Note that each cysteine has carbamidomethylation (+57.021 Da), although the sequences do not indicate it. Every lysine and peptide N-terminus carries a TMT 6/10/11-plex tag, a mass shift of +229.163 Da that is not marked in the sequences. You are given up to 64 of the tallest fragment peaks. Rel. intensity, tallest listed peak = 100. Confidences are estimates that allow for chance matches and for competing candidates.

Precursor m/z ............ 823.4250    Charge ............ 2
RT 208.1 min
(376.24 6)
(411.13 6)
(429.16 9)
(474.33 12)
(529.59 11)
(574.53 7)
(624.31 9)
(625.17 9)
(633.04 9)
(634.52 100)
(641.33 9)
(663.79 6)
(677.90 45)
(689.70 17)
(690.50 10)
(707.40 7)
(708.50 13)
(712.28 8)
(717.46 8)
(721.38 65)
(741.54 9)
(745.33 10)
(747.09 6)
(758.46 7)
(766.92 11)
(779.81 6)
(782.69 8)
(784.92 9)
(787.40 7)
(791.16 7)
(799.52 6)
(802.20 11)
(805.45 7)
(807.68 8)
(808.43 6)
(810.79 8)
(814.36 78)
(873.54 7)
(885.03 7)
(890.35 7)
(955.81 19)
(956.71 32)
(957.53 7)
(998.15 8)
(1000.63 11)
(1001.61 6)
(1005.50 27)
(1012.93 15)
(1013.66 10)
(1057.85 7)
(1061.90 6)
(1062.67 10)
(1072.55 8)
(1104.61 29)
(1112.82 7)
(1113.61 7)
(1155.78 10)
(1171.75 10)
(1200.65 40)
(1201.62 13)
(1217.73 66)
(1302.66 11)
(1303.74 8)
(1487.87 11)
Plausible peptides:
  MLISSEDVLHSW: 99%
Mods: only the fixed ones | Molecular formula: C71[13C]4H117N16[15N]O22S | Backbone bonds with an ion: 7 of 11 | Measured neutral mass: 1644.835 Da | Specificity: one end was not made by the enzyme | Residues the ladder does not order: M1-L2, I3-E6
Annotated peaks: 634.52 = y11-H2O^2+, 814.36 = precursor-H2O^2+, 1217.73 = b9, 721.38 = b11^2+, 677.90 = b10^2+, 1104.61 = b8, 1005.50 = b7, 474.33 = b2, 429.16 = y3, 641.33 = y5, 890.35 = b6, 873.54 = b6-NH3, 411.13 = y3-H2O

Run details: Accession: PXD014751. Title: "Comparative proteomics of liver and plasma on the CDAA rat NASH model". The material is from Rattus norvegicus. Sample details: strain: Han Wistar (RjHan:WI); time: 12 weeks on diet; diet: CDAA and CSAA animals mixed in one TMT plex. Enzymatic digestion was performed using trypsin. The mass spectrometer used was Orbitrap Fusion Lumos, with CID as the fragmentation method. Expect fragment mass errors of up to 0.5 m/z.